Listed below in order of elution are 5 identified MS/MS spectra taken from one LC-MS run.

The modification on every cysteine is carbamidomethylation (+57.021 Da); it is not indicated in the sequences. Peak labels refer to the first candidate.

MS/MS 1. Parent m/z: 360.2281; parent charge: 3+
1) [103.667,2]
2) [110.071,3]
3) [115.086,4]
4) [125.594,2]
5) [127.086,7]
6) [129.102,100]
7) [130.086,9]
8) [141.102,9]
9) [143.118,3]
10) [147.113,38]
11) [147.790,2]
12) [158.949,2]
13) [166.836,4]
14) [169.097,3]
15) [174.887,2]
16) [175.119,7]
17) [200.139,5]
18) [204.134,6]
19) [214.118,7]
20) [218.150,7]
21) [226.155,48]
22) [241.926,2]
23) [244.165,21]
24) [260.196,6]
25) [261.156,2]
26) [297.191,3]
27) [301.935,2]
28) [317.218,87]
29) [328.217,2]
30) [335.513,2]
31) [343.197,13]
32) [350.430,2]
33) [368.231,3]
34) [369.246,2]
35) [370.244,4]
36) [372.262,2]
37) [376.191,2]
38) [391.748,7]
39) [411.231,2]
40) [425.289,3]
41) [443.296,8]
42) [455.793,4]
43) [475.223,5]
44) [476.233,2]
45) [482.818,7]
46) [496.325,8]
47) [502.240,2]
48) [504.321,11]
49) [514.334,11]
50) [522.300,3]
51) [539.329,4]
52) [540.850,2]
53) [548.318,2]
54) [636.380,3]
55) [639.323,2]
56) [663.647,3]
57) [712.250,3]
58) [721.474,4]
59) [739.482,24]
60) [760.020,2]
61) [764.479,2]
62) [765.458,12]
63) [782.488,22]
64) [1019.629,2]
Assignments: 129.102 -> y1-H2O | 226.155 -> y2-H2O | 147.113 -> y1 | 739.482 -> y7 | 244.165 -> y2 | 514.334 -> y5 | 130.086 -> y1-NH3 | 496.325 -> internal-PKAAK | 443.296 -> y4 | 482.818 -> y9^2 | 370.244 -> y7^2 | 297.191 -> internal-PKA | 368.231 -> internal-PKAA | 425.289 -> y4-H2O | 636.380 -> b6 | 372.262 -> y3 | 548.318 -> b5-NH3
Candidate sequences:
1. (carb)-APKPKAAKPK (0.85)
2. APKPK(carb)AAKPK (0.15)
Matched intensity: 50% | Bond coverage: 7 of 9 | Taxon: Homo sapiens

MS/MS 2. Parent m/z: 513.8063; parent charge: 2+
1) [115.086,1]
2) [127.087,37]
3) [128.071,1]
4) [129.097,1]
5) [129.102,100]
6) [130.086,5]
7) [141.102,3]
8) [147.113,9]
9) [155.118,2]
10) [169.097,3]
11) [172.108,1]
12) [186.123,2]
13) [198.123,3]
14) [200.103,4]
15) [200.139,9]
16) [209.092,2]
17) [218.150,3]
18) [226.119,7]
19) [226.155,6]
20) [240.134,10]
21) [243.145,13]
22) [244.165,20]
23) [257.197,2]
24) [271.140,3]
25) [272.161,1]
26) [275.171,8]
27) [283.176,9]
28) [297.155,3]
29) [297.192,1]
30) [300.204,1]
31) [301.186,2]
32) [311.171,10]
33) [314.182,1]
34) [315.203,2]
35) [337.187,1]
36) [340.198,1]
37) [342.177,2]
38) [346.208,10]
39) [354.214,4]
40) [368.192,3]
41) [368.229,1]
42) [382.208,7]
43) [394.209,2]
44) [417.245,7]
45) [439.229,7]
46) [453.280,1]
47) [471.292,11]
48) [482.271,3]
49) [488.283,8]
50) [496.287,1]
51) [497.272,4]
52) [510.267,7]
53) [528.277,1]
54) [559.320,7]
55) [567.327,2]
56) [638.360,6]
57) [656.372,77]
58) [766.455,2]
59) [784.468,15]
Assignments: 129.102 -> y1-H2O | 656.372 -> y8 | 784.468 -> y9 | 243.145 -> b2 | 346.208 -> y4 | 311.171 -> internal-PAAA | 240.134 -> internal-PAA | 200.139 -> y2-H2O | 147.113 -> y1 | 488.283 -> y6 | 275.171 -> y3 | 226.119 -> b2-NH3 | 382.208 -> internal-PAAAA | 439.229 -> internal-PAAAAG | 417.245 -> y5 | 559.320 -> y7 | 130.086 -> y1-NH3 | 354.214 -> b3-NH3 | 200.103 -> internal-AAG | 271.140 -> internal-AAAG | 218.150 -> y2 | 368.229 -> internal-KPAA | 297.192 -> internal-KPA
Candidate sequences:
1. (carb)-AKKPAAAAGAK (0.99)
Matched intensity: 68% | Bond coverage: 9 of 10 | Taxon: Homo sapiens

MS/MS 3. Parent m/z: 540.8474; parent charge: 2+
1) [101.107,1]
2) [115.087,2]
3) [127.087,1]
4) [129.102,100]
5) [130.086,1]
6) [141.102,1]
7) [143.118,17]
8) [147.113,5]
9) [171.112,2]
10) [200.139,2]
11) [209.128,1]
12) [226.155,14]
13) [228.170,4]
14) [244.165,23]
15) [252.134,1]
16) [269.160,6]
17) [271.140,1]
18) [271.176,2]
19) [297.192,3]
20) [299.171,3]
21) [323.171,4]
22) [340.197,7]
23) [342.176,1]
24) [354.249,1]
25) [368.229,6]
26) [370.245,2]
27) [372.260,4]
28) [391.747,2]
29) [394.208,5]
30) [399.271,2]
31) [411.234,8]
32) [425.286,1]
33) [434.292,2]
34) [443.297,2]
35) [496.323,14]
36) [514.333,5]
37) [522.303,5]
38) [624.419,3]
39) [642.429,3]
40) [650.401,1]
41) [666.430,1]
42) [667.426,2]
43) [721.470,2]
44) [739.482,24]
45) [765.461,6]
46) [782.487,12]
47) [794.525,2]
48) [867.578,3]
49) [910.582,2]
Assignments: 129.102 -> y1-H2O | 739.482 -> y7 | 244.165 -> y2 | 496.323 -> internal-PKAAK | 226.155 -> y2-H2O | 368.229 -> internal-PKAA | 514.333 -> y5 | 147.113 -> y1 | 372.260 -> y3 | 867.578 -> y8 | 297.192 -> internal-PKA | 642.429 -> y6 | 271.176 -> internal-KAA | 399.271 -> internal-KAAK | 370.245 -> y7^2 | 434.292 -> y8^2 | 443.297 -> y4 | 101.107 -> immonium K | 425.286 -> y4-H2O | 354.249 -> y3-H2O | 130.086 -> y1-NH3
Candidate sequences:
1. (carb)-AVKPKAAKPK (0.99)
Matched intensity: 68% | Bond coverage: 8 of 9

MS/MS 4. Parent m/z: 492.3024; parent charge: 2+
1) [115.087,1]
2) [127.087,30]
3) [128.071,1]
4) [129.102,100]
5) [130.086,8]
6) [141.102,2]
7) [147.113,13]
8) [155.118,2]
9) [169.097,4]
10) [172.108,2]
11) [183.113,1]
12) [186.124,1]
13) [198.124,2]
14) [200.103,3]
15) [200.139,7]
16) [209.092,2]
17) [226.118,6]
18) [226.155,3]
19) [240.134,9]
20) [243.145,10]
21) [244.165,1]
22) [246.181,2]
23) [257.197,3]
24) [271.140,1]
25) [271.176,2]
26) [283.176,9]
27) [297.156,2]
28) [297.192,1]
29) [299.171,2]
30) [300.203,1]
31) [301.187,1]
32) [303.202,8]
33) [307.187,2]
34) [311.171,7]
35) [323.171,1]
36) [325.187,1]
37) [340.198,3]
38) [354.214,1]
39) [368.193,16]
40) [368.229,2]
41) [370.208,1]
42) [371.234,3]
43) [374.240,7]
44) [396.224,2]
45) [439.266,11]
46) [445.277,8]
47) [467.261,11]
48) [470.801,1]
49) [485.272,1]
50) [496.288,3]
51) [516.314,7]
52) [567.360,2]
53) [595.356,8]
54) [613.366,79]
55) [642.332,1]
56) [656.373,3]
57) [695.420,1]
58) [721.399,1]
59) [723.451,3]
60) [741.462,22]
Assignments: 129.102 -> y1-H2O | 613.366 -> y7 | 741.462 -> y8 | 368.193 -> internal-PAAAG | 147.113 -> y1 | 467.261 -> internal-PAAAGV | 243.145 -> b2 | 240.134 -> internal-PAA | 445.277 -> y5 | 130.086 -> y1-NH3 | 303.202 -> y3 | 374.240 -> y4 | 311.171 -> internal-PAAA | 516.314 -> y6 | 226.118 -> b2-NH3 | 200.103 -> internal-AAG | 299.171 -> internal-AAGV | 368.229 -> internal-KPAA | 246.181 -> y2 | 307.187 -> y7^2 | 721.399 -> b8-NH3 | 297.192 -> internal-KPA | 271.140 -> internal-AAAG | 354.214 -> b3-NH3
Candidate sequences:
1. (carb)-AKKPAAAGVK (0.99)
Matched intensity: 72% | Bond coverage: 8 of 9 | Taxon: Homo sapiens

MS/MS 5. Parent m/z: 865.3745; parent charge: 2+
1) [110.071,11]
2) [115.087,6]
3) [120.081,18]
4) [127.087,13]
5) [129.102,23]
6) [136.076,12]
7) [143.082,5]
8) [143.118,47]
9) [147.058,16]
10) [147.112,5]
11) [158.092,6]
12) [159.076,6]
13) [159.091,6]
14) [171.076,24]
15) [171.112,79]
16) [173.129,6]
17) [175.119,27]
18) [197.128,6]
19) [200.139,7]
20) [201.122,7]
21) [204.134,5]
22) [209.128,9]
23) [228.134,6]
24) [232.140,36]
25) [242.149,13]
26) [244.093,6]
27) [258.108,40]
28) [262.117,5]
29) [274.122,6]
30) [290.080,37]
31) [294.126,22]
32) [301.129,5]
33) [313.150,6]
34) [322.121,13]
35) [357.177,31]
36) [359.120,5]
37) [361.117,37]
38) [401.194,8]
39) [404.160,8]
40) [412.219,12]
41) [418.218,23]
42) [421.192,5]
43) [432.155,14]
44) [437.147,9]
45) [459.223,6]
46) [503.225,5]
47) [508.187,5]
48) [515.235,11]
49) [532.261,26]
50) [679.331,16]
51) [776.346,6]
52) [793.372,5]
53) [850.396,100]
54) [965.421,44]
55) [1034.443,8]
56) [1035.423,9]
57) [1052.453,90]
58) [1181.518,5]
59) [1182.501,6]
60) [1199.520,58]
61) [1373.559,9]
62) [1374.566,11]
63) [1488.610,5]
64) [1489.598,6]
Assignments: 850.396 -> y7 | 1052.453 -> y9 | 1199.520 -> y10 | 965.421 -> y8 | 258.108 -> internal-AAD | 232.140 -> y2 | 175.119 -> y1 | 532.261 -> y4 | 418.218 -> y3 | 120.081 -> immonium F | 679.331 -> y5 | 515.235 -> y4-NH3 | 1035.423 -> y9-NH3 | 401.194 -> y3-NH3 | 1034.443 -> y9-H2O | 1182.501 -> y10-NH3 | 158.092 -> y1-NH3 | 159.091 -> immonium W | 115.087 -> a1 | 776.346 -> y6-NH3 | 793.372 -> y6 | 143.082 -> b1 | 1181.518 -> y10-H2O | 262.117 -> internal-NF | 301.129 -> internal-NW
Candidate sequences:
1. (carb)-VAADMFSDGNFNWGR (0.99)
Matched intensity: 51% | Bond coverage: 11 of 14 | Taxon: Homo sapiens

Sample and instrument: The biological source of the sample is Homo sapiens. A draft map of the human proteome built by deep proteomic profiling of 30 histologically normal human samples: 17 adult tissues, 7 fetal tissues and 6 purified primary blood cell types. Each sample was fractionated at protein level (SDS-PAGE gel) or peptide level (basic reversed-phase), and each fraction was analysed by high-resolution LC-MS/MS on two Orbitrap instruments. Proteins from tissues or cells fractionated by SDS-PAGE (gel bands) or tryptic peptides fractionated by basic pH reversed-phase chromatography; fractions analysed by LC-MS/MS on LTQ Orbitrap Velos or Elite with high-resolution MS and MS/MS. Sample details: clinical group: histologically normal; time: adult; material: CD4+ T cells; extract: SDS-PAGE gel protein fractionation; method: gel fractionation, LTQ Orbitrap Velos; fraction: 10. The proteins had been digested by trypsin. MS2 fragmentation method: HCD.